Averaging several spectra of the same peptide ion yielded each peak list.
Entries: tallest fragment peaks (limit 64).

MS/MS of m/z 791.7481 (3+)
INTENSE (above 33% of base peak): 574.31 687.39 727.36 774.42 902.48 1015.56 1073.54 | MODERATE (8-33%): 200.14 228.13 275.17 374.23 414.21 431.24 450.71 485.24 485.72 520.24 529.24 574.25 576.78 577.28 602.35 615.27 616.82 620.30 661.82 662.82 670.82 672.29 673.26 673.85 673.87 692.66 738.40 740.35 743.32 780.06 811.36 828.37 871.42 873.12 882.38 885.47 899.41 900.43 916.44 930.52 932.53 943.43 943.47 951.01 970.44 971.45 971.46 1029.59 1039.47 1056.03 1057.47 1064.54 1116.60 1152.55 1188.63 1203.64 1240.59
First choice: NIWADDLAASLSTLQSLEAVAGK (99%)
Modified residues: none
Bond coverage: 16 of 22
Order not fixed by the main ion series: N1-I2, D5-L7, E18-A19, A21-K23
Marked peaks: 200.14 -> a2, 228.13 -> b2, 275.17 -> y3, 374.23 -> y4, 414.21 -> b3, 485.24 -> b4, 574.31 -> y6, 687.39 -> y7, 774.42 -> y8, 811.36 -> b7-NH3, 828.37 -> b7, 871.42 -> a8, 882.38 -> b8-NH3, 899.41 -> b8, 902.48 -> y9, 970.44 -> b9, 971.45 -> b9 M+1, 1015.56 -> y10, 1039.47 -> b10-H2O, 1057.47 -> b10, 1064.54 -> y21-H2O 2+, 1073.54 -> y21 2+, 1116.60 -> y11, 1152.55 -> b11-H2O, 1203.64 -> y12

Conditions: This one is from Zea mays. Fragment ions were generated by CID.